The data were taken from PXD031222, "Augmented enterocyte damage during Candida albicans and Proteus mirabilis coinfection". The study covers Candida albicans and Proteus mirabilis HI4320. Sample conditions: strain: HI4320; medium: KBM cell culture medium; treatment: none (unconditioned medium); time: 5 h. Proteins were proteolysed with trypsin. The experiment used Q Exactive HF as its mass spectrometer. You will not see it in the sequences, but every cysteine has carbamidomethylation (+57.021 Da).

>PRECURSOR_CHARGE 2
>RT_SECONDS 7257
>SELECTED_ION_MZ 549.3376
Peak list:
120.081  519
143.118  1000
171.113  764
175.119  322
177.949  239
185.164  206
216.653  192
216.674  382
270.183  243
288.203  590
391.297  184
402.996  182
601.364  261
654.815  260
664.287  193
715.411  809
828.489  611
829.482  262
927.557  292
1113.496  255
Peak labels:
m/z 143.118: a2+
m/z 715.411: y6+
m/z 171.113: b2+
m/z 828.489: y7+
m/z 288.203: y2+
m/z 175.119: y1+
m/z 927.557: y8+
m/z 601.364: y5+
m/z 270.183: b3+
Top hit: GIVINLAELR
Estimated confidence: 99%
Chemical formula: C49H88N14O14 | Theoretical neutral mass: 1096.6604 Da | Intensity explained: 63% | Backbone bonds with an ion: 6 of 9 | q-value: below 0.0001 | Protein's organism: Proteus mirabilis | Residues whose order the peaks leave open: G1-I2, L6-E8